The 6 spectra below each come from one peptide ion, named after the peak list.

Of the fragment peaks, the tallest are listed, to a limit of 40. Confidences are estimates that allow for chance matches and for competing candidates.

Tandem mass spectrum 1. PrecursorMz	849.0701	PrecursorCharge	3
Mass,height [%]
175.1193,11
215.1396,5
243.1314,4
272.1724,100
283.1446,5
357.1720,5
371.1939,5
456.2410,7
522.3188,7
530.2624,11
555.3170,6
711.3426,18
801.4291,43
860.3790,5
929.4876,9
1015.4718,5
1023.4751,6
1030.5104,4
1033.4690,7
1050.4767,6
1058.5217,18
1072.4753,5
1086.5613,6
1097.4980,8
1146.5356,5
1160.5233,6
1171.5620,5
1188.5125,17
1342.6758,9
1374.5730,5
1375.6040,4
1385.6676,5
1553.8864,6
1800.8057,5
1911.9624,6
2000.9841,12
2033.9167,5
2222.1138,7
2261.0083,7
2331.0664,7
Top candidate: AINSSHTPYGC(cam)WIEQPGLFDPR, highly likely, 90%
Theoretical neutral mass: 2544.1856 Da
Interpreted peaks: y1 = 175.1193, y2 = 272.1724, internal IEQ = 371.1939, y8-H2O²⁺ = 456.2410, internal PGLFD = 530.2624, b7 = 711.3426, y7 = 801.4291, y8 = 929.4876, y9 = 1058.5217, a11 = 1160.5233, b11 = 1188.5125

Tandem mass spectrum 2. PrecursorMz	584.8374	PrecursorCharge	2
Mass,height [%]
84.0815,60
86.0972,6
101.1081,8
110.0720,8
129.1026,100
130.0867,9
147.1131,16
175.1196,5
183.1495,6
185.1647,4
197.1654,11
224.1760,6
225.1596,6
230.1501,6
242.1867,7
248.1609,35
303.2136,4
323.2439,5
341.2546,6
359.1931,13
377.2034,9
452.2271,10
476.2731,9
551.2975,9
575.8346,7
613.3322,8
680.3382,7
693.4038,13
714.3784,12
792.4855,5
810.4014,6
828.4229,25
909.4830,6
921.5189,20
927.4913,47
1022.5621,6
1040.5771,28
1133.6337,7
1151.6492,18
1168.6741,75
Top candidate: KLVNTHVETK, almost certain, 99%
Theoretical neutral mass: 1167.6612 Da
Interpreted peaks: immonium K-NH3 = 84.0815, immonium L/I = 86.0972, a1 = 101.1081, immonium H = 110.0720, y1-H2O = 129.1026, y1-NH3 = 130.0867, y1 = 147.1131, b2-H2O = 224.1760, b2-NH3 = 225.1596, y2-H2O = 230.1501, b2 = 242.1867, y2 = 248.1609, b3-H2O = 323.2439, b3 = 341.2546, y3-H2O = 359.1931, y3 = 377.2034, internal VNTH = 452.2271, y4 = 476.2731, precursor-H2O²⁺ = 575.8346, y5 = 613.3322, b6 = 693.4038, y6 = 714.3784, y7 = 828.4229, y8-H2O = 909.4830, b8 = 921.5189, y8 = 927.4913, b9 = 1022.5621, y9 = 1040.5771, precursor = 1168.6741

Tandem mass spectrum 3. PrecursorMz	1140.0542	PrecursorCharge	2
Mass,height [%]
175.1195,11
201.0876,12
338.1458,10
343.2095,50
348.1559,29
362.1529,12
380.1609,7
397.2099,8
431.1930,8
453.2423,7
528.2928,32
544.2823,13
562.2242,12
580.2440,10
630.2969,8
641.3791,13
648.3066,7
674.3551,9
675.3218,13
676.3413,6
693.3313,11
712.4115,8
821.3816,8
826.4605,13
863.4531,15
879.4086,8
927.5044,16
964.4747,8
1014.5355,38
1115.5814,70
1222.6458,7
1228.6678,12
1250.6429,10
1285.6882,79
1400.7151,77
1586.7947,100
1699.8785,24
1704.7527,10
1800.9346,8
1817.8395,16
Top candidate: AEFMTLWDGLTSTNALGQPAR, almost certain, 99%
Theoretical neutral mass: 2278.1052 Da
Interpreted peaks: y1 = 175.1195, b2 = 201.0876, y3 = 343.2095, b3 = 348.1559, y5 = 528.2928, b5 = 580.2440, y6 = 641.3791, b6-H2O = 675.3218, b6 = 693.3313, y7 = 712.4115, y8 = 826.4605, b7 = 879.4086, y9 = 927.5044, y10 = 1014.5355, y11 = 1115.5814, y12 = 1228.6678, y13 = 1285.6882, y14 = 1400.7151, y15 = 1586.7947, y16 = 1699.8785, y17 = 1800.9346

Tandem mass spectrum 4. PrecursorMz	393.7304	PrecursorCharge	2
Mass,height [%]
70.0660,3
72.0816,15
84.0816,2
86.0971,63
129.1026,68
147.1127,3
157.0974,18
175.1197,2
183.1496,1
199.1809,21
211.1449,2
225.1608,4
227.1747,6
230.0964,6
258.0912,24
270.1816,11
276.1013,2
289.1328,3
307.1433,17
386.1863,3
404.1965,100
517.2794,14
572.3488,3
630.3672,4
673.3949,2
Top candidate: GVIIPC(cam)K, almost certain, 99%
Theoretical neutral mass: 785.4469 Da
Interpreted peaks: immonium P = 70.0660, immonium V = 72.0816, immonium K-NH3 = 84.0816, immonium L/I = 86.0971, a2 = 129.1026, y1 = 147.1127, b2 = 157.0974, internal IP-CO = 183.1496, internal II-CO = 199.1809, internal IP = 211.1449, internal II = 227.1747, internal PC(cam)-CO = 230.0964, internal PC(cam) = 258.0912, b3 = 270.1816, y2-H2O = 289.1328, y2 = 307.1433, y3-H2O = 386.1863, y3 = 404.1965, y4 = 517.2794, y5 = 630.3672

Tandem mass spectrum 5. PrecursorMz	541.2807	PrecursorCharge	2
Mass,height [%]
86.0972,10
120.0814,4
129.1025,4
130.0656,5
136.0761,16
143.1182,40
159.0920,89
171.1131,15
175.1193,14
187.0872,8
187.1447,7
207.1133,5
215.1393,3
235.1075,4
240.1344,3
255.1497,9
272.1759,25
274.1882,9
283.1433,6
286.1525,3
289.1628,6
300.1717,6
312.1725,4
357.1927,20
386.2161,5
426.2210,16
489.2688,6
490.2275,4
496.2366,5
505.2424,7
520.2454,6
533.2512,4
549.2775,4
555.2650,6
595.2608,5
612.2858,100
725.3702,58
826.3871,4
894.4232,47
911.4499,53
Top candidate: AVWLGEHNR, almost certain, 99%
Theoretical neutral mass: 1080.5465 Da
Interpreted peaks: immonium L/I = 86.0972, a2 = 143.1182, immonium W = 159.0920, b2 = 171.1131, y1 = 175.1193, internal WL-CO = 272.1759, y2 = 289.1628, internal WL = 300.1717, b3 = 357.1927, y3 = 426.2210, y4 = 555.2650, y5-NH3 = 595.2608, y5 = 612.2858, y6 = 725.3702, y7-NH3 = 894.4232, y7 = 911.4499

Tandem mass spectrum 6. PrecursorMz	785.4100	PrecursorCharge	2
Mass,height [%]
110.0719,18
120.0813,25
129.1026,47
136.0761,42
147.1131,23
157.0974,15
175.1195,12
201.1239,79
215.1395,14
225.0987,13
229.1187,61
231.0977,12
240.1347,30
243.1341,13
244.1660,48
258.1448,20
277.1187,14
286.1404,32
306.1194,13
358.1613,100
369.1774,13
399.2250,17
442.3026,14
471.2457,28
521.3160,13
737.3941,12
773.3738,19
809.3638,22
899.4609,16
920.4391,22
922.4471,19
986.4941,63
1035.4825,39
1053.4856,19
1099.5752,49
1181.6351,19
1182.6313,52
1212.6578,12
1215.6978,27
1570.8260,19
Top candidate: DIEILSDNNGGPVVK, almost certain, 99%
Theoretical neutral mass: 1568.8046 Da
Interpreted peaks: y1-H2O = 129.1026, y1 = 147.1131, a2 = 201.1239, internal IE-CO = 215.1395, b2 = 229.1187, internal IE = 243.1341, b3 = 358.1613, y4 = 442.3026, b4 = 471.2457, y9 = 899.4609, y10 = 986.4941, b10-H2O = 1053.4856, y11 = 1099.5752, y12 = 1212.6578

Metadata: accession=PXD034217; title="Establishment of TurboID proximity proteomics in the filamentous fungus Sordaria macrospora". Sample from Sordaria macrospora. The study establishes TurboID-based proximity labeling (BioID) in the filamentous fungus Sordaria macrospora, using the STRIPAK complex interactor SCI1 as bait. Four biological replicates of a deletion strain complemented with SCI1-TurboID and four of a control strain expressing free TurboID were biotin-boosted, and biotinylated proteins were affinity-enriched and quantified label-free. Protease used: trypsin. Acquisition was done on Q Exactive HF. Multiply charged fragments may be listed at their singly charged m/z, since the data were charge-deconvoluted.